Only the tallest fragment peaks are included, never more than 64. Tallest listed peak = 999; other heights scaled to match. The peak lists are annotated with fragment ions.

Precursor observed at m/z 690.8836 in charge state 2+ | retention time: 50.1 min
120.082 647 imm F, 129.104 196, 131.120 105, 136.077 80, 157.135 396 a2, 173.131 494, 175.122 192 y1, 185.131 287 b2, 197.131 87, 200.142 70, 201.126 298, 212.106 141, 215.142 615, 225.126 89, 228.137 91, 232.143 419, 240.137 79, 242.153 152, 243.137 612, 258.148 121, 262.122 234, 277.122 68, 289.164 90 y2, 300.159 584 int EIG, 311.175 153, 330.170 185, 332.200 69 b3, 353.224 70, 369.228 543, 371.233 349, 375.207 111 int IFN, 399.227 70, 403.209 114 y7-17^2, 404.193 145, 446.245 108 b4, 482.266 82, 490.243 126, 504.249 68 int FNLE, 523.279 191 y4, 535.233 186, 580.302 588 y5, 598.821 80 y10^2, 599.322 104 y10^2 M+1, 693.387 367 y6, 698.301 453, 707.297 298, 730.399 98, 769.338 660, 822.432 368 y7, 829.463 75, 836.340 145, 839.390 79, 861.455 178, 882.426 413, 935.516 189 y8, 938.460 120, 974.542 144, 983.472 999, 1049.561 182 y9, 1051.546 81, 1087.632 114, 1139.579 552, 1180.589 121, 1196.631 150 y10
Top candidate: AIFNLEIGPHNR
How sure: 0.99
Competing matches: nothing close
Calculated mass: 1379.7310 Da
Share of listed intensity explained: 32%
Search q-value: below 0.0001
Neutral mass: 1379.753 Da
Stretches of unproven order: A1-I2, P9-H10
Likely co-fragmented peptide: TVEIVEDATFEK (2+, m/z 690.85): 201.126 b2 | 330.170 b3 | 839.390 y7 | 938.460 y8 | 1051.546 y9 | 1180.589 y10

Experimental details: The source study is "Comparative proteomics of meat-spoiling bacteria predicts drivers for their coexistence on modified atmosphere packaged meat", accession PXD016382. Sample details: material: bacterial cells; medium: meat simulation medium; time: exponential growth phase. The peptides come from proteins digested with trypsin. Fragmentation was carried out by HCD, with Q Exactive HF-X as the instrument.